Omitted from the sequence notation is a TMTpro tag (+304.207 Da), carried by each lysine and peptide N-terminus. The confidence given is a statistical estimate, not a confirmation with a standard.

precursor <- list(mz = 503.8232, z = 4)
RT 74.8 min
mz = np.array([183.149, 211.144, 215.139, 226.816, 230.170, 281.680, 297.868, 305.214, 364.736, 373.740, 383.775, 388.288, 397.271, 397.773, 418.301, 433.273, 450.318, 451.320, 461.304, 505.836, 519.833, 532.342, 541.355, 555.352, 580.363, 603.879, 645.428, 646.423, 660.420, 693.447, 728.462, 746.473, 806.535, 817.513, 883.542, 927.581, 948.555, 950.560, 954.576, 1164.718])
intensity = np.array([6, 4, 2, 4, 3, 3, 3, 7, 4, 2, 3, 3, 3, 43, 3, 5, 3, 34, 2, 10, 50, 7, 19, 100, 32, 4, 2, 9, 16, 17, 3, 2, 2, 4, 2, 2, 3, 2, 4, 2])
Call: GKPFAPLLEK (confidence 99%)
Modified residues: only the fixed ones
Calculated mass: 2011.2652 Da
Mass error: -0.7 ppm
Backbone bonds with an ion: 7 of 9
Precursor neutral mass: 2011.264 Da
Order not fixed by the main ion series: G1-K2, P3-F4
Ions assigned: 183.149 (internal-PL-CO) | 211.144 (internal-PL) | 281.680 (y2-H2O++) | 305.214 (whole tag) | 397.773 (b2++) | 451.320 (y1) | 519.833 (b4++) | 555.352 (b5++) | 580.363 (y2) | 603.879 (b6++) | 660.420 (b7++) | 693.447 (y3) | 806.535 (y4) | 817.513 (y9-NH3++)

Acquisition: Digestion of the proteins employed trypsin. The spectra were recorded on Orbitrap Fusion Lumos.